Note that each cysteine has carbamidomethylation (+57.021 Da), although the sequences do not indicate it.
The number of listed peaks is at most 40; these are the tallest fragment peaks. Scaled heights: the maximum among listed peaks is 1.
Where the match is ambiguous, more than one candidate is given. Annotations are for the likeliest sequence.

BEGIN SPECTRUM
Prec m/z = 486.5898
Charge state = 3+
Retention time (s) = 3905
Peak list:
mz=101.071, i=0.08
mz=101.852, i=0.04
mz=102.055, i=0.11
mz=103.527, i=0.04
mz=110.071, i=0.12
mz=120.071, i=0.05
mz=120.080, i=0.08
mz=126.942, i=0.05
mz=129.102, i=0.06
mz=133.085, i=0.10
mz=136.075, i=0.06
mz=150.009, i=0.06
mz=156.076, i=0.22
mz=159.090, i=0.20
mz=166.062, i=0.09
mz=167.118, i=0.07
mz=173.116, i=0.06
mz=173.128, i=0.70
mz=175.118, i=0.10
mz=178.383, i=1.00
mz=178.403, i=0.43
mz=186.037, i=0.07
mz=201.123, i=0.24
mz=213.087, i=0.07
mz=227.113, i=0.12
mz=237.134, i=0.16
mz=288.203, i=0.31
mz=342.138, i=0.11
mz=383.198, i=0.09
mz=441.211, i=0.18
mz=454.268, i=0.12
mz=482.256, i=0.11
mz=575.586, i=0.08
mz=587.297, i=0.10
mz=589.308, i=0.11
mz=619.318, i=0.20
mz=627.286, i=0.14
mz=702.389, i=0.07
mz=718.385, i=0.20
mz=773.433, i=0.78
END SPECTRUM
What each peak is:
y1	156.08
b7	718.39
imm. W	159.09
b6	619.32
y4	441.21
b2	237.13
y5	627.29
y2	227.11
imm. H	110.07
y3	342.14
PDLGV internal	482.26
Best match: VHPDLGVIWVDAH
Confidence in the match: almost certain
Alternatives: none
Formula: C68H100N18O18
Mass error: +0.9 ppm
Intensity explained: 25%
Backbone bonds with an ion: 8 of 12
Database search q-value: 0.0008
Source protein: Arginase-1 (ARG1, P05089)
Protein positions: 114-126
Protein's organism: Homo sapiens
Neutral mass: 1456.748 Da
Termini: one end was not made by the enzyme

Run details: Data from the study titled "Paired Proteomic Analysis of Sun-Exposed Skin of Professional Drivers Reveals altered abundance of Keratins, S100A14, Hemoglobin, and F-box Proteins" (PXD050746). The sample is from Homo sapiens. Facial skin collected by microdermabrasion-like sampling; bead-vortex lysis, RapiGest extraction, reduction, alkylation, trypsin digestion, desalting; nanoLC-MS/MS data-dependent acquisition on Orbitrap Fusion Lumos, label-free XIC quantitation in PatternLab V. Experimental condition: material: facial skin (microdermabrasion sample). Digestion was done with trypsin. Spectra from Orbitrap Fusion Lumos, fragmentation method HCD.